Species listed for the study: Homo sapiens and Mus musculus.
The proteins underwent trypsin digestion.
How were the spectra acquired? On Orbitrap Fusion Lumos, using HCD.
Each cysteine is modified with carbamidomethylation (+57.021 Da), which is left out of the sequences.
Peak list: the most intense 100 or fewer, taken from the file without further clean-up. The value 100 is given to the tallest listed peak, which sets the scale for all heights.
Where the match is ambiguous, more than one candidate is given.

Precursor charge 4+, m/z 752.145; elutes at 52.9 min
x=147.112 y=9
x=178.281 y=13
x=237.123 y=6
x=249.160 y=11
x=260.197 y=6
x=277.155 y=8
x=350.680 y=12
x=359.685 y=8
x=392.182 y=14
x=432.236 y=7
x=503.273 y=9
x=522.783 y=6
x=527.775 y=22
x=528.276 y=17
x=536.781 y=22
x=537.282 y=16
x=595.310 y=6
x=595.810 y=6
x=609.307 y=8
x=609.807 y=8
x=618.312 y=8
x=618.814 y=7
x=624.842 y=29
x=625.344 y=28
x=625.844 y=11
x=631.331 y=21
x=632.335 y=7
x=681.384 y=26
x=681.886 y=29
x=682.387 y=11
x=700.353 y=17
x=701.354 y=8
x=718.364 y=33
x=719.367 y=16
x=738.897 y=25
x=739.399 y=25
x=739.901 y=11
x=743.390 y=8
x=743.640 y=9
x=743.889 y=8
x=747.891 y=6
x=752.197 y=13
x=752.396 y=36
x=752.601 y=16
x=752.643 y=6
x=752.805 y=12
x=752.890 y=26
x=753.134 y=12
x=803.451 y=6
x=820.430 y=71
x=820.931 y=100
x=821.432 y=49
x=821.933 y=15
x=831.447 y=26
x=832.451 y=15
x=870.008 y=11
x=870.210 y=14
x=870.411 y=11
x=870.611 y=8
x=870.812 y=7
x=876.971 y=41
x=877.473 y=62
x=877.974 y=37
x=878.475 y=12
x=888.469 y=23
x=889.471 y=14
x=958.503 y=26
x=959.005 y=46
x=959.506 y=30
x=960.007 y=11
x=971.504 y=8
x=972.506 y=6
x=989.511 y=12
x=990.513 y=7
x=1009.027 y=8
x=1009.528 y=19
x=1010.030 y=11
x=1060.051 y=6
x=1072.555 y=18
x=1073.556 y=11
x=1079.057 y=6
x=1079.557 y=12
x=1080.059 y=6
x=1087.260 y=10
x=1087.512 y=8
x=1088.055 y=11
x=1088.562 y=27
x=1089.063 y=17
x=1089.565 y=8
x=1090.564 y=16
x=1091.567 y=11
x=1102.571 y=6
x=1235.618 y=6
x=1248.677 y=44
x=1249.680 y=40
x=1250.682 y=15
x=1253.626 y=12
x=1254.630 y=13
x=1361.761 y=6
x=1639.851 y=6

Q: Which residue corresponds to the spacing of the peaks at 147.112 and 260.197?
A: Taking the difference yields 113.085, in agreement with leucine or isoleucine (L/I), residue mass 113.084.

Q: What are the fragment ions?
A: 147.112 y1 +K; 260.197 y2 +I; 1248.677 y10; 624.842 y10^2; 1361.761 y11 +I; 681.384 y11^2; 738.897 y12^2 +D; 1639.851 y13 +Y; 820.430 y13^2; 876.971 y14^2 +I; 958.503 y15^2 +Y; 1009.027 y16^2 +T; 1088.055 y18^2 +GT; 432.236 b3 +RFQ; 503.273 b4 +A; 631.331 b5 +Q; 718.364 b6 +S; 359.685 b6^2; 831.447 b7 +L; 888.469 b8 +G; 989.511 b9 +T; 1090.564 b10 +T; 1253.626 b11 +Y; 1079.057 y18-H2O^2; 1079.557 y18-NH3^2; 700.353 b6-H2O; 350.680 b6-H2O^2; 971.504 b9-H2O; 1072.555 b10-H2O; 536.781 b10-H2O^2; 1235.618 b11-H2O; 618.312 b11-H2O^2; 803.451 a7; 747.891 precursor-NH3^4; 249.160 internal YI-CO; 277.155 internal YI; 392.182 internal IYD; 537.282 b10-H2O^2+i; 618.814 b11-H2O^2+i; 625.344 y10^2+i; 625.844 y10^2+2i; 632.335 b5+i; 681.886 y11^2+i; 682.387 y11^2+2i; 701.354 b6-H2O+i; 719.367 b6+i; 739.399 y12^2+i; 739.901 y12^2+2i; 820.931 y13^2+i; 821.432 y13^2+2i; 821.933 y13^2+3i; 832.451 b7+i; 877.473 y14^2+i; 877.974 y14^2+2i; 878.475 y14^2+3i; 889.471 b8+i; 959.005 y15^2+i; 959.506 y15^2+2i; 960.007 y15^2+3i; 972.506 b9-H2O+i; 990.513 b9+i; 1009.528 y16^2+i; 1010.030 y16^2+2i; 1073.556 b10-H2O+i; 1080.059 y18-NH3^2+i; 1088.562 y18^2+i; 1089.063 y18^2+2i; 1089.565 y18^2+3i; 1091.567 b10+i; 1249.680 y10+i; 1250.682 y10+2i; 1254.630 b11+i

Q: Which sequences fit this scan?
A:
#1 RFQAQSLGTTYIYDIPEMFRQSLIK [very high, 99%]

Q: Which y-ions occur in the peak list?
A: y1, y2, y10, y11, y12, y13, y14, y15, y16 and y18.

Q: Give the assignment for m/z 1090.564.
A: The peak at m/z 1090.564 comes from b10, that is, the first 10 residues (RFQAQSLGTT), charge 1+.